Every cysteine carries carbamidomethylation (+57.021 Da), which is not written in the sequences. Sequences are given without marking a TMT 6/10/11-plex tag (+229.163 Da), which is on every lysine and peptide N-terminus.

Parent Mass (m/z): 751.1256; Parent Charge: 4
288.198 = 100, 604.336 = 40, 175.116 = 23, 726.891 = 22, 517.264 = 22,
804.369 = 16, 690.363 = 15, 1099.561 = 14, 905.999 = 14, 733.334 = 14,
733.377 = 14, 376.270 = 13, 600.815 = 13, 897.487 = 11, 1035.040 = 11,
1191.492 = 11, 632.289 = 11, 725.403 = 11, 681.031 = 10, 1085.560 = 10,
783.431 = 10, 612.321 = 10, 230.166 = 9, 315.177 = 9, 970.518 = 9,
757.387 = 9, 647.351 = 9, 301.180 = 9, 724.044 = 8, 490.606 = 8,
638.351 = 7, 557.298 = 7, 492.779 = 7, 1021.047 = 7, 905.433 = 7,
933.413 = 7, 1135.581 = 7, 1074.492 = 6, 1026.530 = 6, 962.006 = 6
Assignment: NREILEESLRLLDEEEATDNDLR (firm, 99%)
Molecular formula: C122[13C]4H210N35[15N]O48
Theoretical neutral mass: 3000.5203 Da
Backbone bonds with an ion: 14 of 22
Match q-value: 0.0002
Source protein: Programmed cell death 6-interacting protein (Pdcd6ip, Q9WU78)
Location: 447-469
Taxon: Mus musculus
Neutral mass: 3000.473 Da
Order not shown by the fragments: N1-E3, I4-E6, L9-R10, L11-D13, N20-D21
Annotated peaks: 175.116 y1+, 288.198 y2+, 517.264 y4+, 632.289 y5+, 733.334 y6+, 804.369 y7+, 933.413 y8+, 1191.492 y10+, 315.177 b3++, 492.779 b6++, 557.298 b7++, 600.815 b8++, 490.606 b10+++, 905.999 b13++, 604.336 b13+++, 970.518 b14++, 647.351 b14+++, 1035.040 b15++, 690.363 b15+++, 1099.561 b16++, 733.377 b16+++, 905.433 b21+++, 612.321 b3-NH3+, 725.403 b4-NH3+, 726.891 b10-NH3++, 783.431 b11-NH3++, 897.487 b13-NH3++, 962.006 b14-NH3++, 1026.530 b15-NH3++, 230.166 intact tag

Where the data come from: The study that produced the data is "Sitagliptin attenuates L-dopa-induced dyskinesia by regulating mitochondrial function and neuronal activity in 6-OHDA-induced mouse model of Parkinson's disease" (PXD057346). Taxon: Mus musculus. Experimental condition: run type: fraction series; material: striatum; mixed conditions: vehicle + L-dopa and sitagliptin + L-dopa; fraction: fraction 05. Proteins were proteolysed with trypsin. Fragmentation by HCD; spectra measured on Orbitrap Exploris 240.